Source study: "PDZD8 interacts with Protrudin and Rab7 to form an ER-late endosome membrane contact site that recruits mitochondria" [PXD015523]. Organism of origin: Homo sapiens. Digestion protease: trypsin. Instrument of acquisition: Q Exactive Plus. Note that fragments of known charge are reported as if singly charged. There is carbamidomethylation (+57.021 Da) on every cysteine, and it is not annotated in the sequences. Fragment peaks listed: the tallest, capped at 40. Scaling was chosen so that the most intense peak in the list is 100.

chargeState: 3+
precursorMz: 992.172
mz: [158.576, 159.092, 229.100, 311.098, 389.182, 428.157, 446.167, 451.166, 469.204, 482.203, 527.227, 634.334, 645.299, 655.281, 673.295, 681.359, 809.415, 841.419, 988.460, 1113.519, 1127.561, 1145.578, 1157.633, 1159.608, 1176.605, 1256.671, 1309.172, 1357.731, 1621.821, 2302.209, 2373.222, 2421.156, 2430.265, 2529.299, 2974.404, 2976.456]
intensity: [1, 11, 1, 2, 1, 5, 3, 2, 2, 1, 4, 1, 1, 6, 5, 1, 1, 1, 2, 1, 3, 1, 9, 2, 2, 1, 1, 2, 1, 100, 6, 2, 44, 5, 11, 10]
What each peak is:
ion	m/z
y11	1157.633
y13 +TV	1357.731
y22	2302.209
y23 +A	2373.222
y24 +G	2430.265
y25 +V	2529.299
b4	446.167
b7 +VGA	673.295
y25-NH3++	1256.671
b4-H2O	428.157
b5-H2O	527.227
b7-H2O	655.281
a7	645.299
immonium W	159.092
Assignment: GDWSVGAPGGVQEITYTVPADKCGLVIGK
Chance of being right: 60%
Other candidates: nothing close
Precursor neutral mass: 2973.494 Da